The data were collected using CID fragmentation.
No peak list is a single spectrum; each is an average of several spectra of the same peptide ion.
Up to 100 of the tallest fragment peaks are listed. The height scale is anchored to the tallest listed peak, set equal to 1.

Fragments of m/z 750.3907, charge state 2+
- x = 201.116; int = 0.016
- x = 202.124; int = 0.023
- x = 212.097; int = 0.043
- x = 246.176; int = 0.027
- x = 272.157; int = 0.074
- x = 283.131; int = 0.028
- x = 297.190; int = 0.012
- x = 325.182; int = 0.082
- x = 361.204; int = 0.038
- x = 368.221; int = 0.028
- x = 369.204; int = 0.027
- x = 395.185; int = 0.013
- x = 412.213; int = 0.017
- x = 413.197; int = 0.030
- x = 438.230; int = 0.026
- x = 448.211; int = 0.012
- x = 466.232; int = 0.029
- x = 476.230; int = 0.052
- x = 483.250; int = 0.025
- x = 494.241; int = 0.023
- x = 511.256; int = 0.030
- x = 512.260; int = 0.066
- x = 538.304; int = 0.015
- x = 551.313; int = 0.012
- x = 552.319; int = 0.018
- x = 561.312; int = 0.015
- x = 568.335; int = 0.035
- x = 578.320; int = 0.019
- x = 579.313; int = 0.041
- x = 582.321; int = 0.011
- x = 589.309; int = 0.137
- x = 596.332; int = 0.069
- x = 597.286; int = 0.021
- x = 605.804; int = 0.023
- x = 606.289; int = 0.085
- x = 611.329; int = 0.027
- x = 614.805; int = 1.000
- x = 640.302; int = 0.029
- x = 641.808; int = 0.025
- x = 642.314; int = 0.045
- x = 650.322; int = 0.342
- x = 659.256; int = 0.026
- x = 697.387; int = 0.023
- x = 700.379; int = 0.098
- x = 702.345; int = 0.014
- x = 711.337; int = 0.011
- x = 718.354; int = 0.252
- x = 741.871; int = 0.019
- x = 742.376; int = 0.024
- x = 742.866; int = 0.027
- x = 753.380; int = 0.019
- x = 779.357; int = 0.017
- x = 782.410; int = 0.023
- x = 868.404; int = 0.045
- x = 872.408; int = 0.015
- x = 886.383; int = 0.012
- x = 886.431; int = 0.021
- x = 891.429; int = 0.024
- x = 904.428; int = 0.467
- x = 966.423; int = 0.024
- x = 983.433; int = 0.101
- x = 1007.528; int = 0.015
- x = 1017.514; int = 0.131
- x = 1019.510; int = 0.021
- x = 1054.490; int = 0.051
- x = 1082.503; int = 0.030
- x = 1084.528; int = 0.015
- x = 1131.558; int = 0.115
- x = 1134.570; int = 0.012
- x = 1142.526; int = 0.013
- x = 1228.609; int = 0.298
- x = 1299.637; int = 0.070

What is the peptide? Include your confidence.
SLAPNIWELDDVK
Estimated probability: 99%
Competing matches: none

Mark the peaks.
614.805 is y10++, 904.428 is y7, 650.322 is y11++, 1228.609 is y10, 718.354 is y6, 589.309 is y5, 1017.514 is y8, 1131.558 is y9, 606.289 is y10-NH3++, 325.182 is internal-PNI, 272.157 is b3, 1299.637 is y11, 596.332 is b6, 476.230 is y4, 212.097 is internal-PN, 579.313 is b6-NH3, 361.204 is y3, 568.335 is a6, 511.256 is internal-PNIW, 640.302 is internal-PNIWE, 466.232 is b5-NH3, 283.131 is internal-APN, 742.866 is p-NH3++ 13C2, 369.204 is b4, 246.176 is y2, 483.250 is b5, 641.808 is y11-NH3++, 742.376 is p-NH3++ 13C, 605.804 is y10-H2O++, 782.410 is b7, 886.431 is y7-H2O, 753.380 is internal-PNIWEL, 578.320 is b6-H2O, 741.871 is p-NH3++, 201.116 is b2

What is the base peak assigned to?
m/z: 614.805 | Ion: y10++ | Description: the last 10 residues (PNIWELDDVK), charge 2+

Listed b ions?
b2, b3, b4, b5, b6 and b7.

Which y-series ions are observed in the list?
y2, y3, y4, y5, y6, y7, y8, y9, y10 and y11.